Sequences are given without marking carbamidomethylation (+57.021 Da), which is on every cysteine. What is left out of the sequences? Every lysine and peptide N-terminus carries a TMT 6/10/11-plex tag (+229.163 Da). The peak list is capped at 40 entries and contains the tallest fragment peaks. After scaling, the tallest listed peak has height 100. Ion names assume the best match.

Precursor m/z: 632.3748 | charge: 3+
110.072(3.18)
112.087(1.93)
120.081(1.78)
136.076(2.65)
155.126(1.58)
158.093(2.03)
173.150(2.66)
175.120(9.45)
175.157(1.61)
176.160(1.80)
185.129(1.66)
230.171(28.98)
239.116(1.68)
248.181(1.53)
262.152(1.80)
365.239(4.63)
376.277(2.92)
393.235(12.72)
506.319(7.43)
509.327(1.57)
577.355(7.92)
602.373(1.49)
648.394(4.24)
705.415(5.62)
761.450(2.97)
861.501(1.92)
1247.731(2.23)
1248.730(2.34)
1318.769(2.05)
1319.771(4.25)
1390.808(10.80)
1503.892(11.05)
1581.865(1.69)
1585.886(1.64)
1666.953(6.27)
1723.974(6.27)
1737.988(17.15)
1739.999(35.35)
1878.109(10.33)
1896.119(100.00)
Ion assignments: 175.120 y1 +R; 262.152 y2 +S; 1247.731 y10; 1318.769 y11 +A; 393.235 b1 +Y; 506.319 b2 +L; 577.355 b3 +A; 648.394 b4 +A; 705.415 b5 +G; 158.093 y1-NH3; 365.239 a1; 112.087 imm(R-NH3); 136.076 imm(Y); 230.171 tag ion; 1248.730 y10 13C
Sequence: YLAAGSSNAVKLSR
Estimated confidence: 99%
Explained intensity: 29%
Residues whose order the peaks leave open: S6-L12

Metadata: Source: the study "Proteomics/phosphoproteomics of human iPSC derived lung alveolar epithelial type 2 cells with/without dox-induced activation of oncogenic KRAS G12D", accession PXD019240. The sample derives from Homo sapiens. Sample details: strain: iPSC line with NKX2-1 GFP and SFTPC tdTomato reporters; material: iPSC-derived alveolar epithelial type 2 cells; genotype: doxycycline-inducible KRAS G12D in AAVS1; extract: whole proteome; tmt mix: doxycycline vs vehicle. Digest: trypsin. The instrument used was Q Exactive HF-X. Processing: isotope clusters collapsed and converted to charge 1; other peaks left as measured.